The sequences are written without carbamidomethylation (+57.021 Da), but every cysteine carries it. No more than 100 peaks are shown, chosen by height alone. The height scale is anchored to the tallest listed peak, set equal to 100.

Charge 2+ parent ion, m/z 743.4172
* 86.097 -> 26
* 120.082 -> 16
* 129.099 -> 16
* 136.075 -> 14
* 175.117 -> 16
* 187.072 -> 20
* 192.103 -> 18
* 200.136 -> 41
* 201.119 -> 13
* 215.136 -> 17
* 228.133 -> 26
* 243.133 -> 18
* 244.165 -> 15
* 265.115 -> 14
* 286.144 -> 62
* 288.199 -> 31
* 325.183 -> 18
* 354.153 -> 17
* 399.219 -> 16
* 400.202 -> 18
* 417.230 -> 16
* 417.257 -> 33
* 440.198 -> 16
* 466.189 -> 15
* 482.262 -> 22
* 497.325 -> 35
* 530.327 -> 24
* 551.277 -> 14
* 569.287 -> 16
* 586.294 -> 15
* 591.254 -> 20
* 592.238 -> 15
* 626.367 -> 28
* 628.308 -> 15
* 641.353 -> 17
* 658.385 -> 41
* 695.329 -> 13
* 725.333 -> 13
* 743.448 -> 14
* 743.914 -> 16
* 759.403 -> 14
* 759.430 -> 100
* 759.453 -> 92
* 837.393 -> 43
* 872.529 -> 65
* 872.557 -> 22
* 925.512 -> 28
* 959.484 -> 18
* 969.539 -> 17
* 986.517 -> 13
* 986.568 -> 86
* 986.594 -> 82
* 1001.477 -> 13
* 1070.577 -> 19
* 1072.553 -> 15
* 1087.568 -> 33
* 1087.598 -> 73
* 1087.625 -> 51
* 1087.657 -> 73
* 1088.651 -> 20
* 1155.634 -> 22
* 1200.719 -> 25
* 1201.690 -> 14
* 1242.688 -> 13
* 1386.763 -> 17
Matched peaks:
| m/z | ion |
|---|---|
| 175.117 | y1 |
| 288.199 | y2 |
| 530.327 | y4 |
| 658.385 | y5 |
| 759.430 | y6 |
| 872.529 | y7 |
| 986.568 | y8 |
| 1087.598 | y9 |
| 1386.763 | y12 |
| 286.144 | b3 |
| 399.219 | b4 |
| 641.353 | y5-NH3 |
| 969.539 | y8-NH3 |
| 1070.577 | y9-NH3 |
| 482.262 | b5-H2O |
| 129.099 | a2 |
| 86.097 | imm(L/I) |
Interpretation: VGELTNLTQIELR (confidence 99%)
PTMs: none
Molecular formula: C64H112N18O22
Calculated monoisotopic mass: 1484.8199 Da
Mass error: -0.0 ppm
Share of listed intensity explained: 36%
Backbone bonds with an ion: 10 of 12
Species: Homo sapiens
Neutral mass: 1484.820 Da
Order taken from the database: G2-E3, I10-E11

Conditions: The material is from Homo sapiens. Shotgun proteome profiling of a human induced pluripotent stem cell line using a long monolithic silica C18 column without prefractionation. Replicate injections were measured to build a protein database; no experimental comparison is designed. Sample conditions: material: induced pluripotent stem cells; strain: 32R1-P32. The proteins were cleaved with trypsin. Instrument | TripleTOF 5600.